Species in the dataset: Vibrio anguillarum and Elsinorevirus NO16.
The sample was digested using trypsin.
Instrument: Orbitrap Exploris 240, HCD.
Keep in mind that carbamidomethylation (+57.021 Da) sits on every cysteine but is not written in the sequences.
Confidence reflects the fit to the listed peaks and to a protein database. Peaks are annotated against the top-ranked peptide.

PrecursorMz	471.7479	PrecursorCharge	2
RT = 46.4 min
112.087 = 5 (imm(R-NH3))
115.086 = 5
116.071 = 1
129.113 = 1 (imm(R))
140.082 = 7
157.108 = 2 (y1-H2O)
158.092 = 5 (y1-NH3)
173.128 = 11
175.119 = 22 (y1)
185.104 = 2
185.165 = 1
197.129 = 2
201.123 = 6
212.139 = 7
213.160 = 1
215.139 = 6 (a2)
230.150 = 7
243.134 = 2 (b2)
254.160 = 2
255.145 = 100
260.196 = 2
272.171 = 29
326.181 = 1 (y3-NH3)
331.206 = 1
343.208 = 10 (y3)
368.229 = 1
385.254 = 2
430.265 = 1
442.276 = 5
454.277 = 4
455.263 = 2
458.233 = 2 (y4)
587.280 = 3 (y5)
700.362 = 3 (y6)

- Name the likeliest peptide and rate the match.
  ELLEDPAR [95%]